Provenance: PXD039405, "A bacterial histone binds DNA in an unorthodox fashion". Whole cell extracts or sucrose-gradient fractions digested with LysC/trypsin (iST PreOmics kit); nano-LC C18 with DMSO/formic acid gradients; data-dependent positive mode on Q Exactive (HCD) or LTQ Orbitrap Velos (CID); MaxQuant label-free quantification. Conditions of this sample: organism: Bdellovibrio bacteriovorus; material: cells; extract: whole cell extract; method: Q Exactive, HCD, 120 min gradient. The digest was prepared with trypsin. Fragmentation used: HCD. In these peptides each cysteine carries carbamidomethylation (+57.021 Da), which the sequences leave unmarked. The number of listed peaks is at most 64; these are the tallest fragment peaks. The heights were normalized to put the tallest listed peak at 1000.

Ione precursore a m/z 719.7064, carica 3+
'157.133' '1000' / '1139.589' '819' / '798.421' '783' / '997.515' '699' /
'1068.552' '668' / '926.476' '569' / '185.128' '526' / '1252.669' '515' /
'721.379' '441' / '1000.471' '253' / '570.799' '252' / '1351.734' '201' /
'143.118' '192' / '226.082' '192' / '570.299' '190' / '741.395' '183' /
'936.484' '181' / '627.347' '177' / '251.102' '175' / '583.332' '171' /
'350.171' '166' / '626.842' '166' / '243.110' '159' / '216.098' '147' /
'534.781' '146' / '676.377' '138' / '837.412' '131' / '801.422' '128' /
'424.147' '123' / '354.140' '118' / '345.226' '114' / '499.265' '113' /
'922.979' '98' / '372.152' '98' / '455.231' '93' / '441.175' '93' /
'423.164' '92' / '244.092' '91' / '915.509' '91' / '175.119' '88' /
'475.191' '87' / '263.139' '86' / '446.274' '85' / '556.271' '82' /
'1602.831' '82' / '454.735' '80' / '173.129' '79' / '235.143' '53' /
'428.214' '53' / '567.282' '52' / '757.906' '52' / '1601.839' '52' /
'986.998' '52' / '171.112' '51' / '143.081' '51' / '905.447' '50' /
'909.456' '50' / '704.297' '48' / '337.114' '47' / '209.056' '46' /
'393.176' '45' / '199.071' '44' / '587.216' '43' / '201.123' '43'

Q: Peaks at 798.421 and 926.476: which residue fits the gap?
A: The spacing comes out at 128.055. That corresponds to glutamine (Q), residue mass 128.059.

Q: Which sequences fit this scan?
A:
  AIENQSYVIAAAQGGTHTGLR [99%]

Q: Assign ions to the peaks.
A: 175.119 (y1); 345.226 (y3); 446.274 (y4); 583.332 (y5); 741.395 (y7); 798.421 (y8); 926.476 (y9); 997.515 (y10); 499.265 (y10²⁺); 1068.552 (y11); 534.781 (y11²⁺); 1139.589 (y12); 570.299 (y12²⁺); 1252.669 (y13); 626.842 (y13²⁺); 1351.734 (y14); 676.377 (y14²⁺); 757.906 (y15²⁺); 1601.839 (y16); 801.422 (y16²⁺); 986.998 (y19²⁺); 185.128 (b2); 428.214 (b4); 556.271 (b5); 909.456 (y9-NH3); 454.735 (y9-H2O²⁺); 455.231 (y9-NH3²⁺); 157.133 (a2); 143.081 (internal-AA); 143.118 (internal-GL-CO); 171.112 (internal-GL); 216.098 (internal-QS); 226.082 (internal-EN-H2O); 235.143 (internal-YV-CO); 243.110 (internal-NQ); 244.092 (internal-EN); 251.102 (internal-SY); 263.139 (internal-YV); 350.171 (internal-SYV); 354.140 (internal-ENQ-H2O); 372.152 (internal-ENQ); 570.799 (y12²⁺+i); 627.347 (y13²⁺+i); 1602.831 (y16+i)

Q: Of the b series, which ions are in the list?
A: b2, b4 and b5.